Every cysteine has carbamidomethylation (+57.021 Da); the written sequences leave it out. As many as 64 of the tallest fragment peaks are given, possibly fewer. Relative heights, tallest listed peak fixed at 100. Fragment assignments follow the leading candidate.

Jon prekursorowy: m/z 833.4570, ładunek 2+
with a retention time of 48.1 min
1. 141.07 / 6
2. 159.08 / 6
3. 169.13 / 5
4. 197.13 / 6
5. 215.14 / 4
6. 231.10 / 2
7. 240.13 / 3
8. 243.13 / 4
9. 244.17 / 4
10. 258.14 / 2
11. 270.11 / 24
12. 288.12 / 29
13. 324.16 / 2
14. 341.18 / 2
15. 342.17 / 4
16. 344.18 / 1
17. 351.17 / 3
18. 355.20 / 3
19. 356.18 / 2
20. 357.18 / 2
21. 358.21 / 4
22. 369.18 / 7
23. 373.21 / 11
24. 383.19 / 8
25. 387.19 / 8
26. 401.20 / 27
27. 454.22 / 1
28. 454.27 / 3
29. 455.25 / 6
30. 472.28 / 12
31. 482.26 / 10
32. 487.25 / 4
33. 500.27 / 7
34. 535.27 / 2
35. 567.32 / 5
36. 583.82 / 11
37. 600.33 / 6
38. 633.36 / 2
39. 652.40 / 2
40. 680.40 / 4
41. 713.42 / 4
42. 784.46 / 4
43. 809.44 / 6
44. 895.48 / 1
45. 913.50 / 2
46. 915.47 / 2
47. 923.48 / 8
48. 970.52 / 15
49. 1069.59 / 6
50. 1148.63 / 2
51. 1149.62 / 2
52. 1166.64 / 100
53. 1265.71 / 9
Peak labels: y2 (244.17); y3 (358.21); y4 (487.25); y5 (600.33); y6 (713.42); y7 (784.46); y8 (913.50); y9 (970.52); y10 (1069.59); y11 (1166.64); y11++ (583.82); y12 (1265.71); y12++ (633.36); b2 (159.08); b3 (288.12); b4 (401.20); b5 (500.27); y3-NH3 (341.18); y8-H2O (895.48); y11-H2O (1148.63); y11-NH3 (1149.62); b2-H2O (141.07); b3-H2O (270.11); b4-H2O (383.19); b5-H2O (482.26); a4 (373.21); a5 (472.28); internal VP-CO (169.13); internal VP (197.13); internal EI-CO (215.14); internal TE (231.10); internal EI (243.13); internal TEI (344.18); internal LEN (357.18); internal PVGEAL (567.32)
Proposed sequence: GTEIVPVGEALLENPK
Match confidence: 0.99
Not ruled out: none found
Molecular formula: C74H124N18O25 | Precursor mass error: +0.6 ppm | Intensity explained: 84% | Backbone bonds with an ion: 13 of 15 | Precursor neutral mass: 1664.899 Da | Residues whose order the peaks leave open: G1-T2, P15-K16

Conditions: Sample: Homo sapiens. For these spectra the fragmentation method was HCD.